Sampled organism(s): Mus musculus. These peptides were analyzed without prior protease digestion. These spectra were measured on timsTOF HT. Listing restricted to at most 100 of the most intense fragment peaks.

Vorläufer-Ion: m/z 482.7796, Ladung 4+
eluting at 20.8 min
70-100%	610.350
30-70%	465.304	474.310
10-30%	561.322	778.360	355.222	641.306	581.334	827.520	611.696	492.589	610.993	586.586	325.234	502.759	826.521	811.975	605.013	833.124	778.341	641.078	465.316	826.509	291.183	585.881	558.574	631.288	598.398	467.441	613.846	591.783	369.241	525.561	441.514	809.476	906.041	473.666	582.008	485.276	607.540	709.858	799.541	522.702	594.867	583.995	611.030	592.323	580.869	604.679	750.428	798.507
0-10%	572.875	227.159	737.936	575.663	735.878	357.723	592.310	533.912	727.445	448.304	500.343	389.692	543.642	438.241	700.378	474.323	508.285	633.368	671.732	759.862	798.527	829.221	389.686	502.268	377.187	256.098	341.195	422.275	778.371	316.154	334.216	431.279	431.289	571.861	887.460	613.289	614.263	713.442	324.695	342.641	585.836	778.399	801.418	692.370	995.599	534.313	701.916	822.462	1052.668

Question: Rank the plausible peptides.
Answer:
1. VSLERKLVPKHGDRFF [confident, 99%]

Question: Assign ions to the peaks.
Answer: 389.686: y6^2+, 502.268: y8^2+, 543.642: y13^3+, 581.334: y14^3+, 610.350: y15^3+, 641.306: y5, 713.442: b6, 750.428: y12^2+, 778.360: y6, 798.527: a7, 809.476: b7-NH3, 826.509: b7

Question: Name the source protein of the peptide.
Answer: Arylamine N-acetyltransferase 2 (Nat2, P50295), residues 273 to 288.